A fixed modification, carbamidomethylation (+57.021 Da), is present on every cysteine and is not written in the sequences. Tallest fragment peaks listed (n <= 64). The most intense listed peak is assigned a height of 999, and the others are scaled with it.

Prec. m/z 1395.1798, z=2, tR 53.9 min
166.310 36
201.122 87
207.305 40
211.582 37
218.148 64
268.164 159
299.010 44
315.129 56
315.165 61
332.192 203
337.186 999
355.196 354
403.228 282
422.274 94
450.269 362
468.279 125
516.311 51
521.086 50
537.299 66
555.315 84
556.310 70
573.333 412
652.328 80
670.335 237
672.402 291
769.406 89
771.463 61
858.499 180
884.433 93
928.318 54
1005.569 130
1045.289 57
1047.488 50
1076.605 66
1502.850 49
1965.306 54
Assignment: [+26.0157]-AGISISDVDYFEFNEAFSVVGLANAK, 0.90
Mods: an acetaldehyde adduct on the N-terminus
Theoretical neutral mass: 2788.3596 Da
Mass error: -5.2 ppm
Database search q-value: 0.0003
Source protein: acetyl-CoA C-acetyltransferase (Fjoh_4612, A5FB08)
Taxon: Flavobacterium johnsoniae
Measured neutral mass: 2788.345 Da
Annotation: 201.12 (y2-NH3) | 218.15 (y2) | 268.16 (b3) | 315.13 (internal NEA) | 315.17 (y3-NH3) | 332.19 (y3) | 337.19 (b4-H2O) | 355.20 (b4) | 403.23 (y4) | 450.27 (b5-H2O) | 468.28 (b5) | 516.31 (y5) | 537.30 (b6-H2O) | 555.32 (b6) | 556.31 (y6-NH3) | 573.33 (y6) | 652.33 (b7-H2O) | 670.34 (b7) | 672.40 (y7) | 769.41 (b8) | 771.46 (y8) | 858.50 (y9) | 884.43 (b9) | 1005.57 (y10) | 1047.49 (b10) | 1076.61 (y11)

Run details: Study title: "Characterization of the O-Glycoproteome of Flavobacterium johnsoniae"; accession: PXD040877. Sample source (organism): Flavobacterium johnsoniae UW101. Experimental condition: strain: UW101; material: soluble fraction; extract: SDS-PAGE gel bands, trypsin digest. The protease here was trypsin. Spectrometer: Orbitrap Fusion Lumos.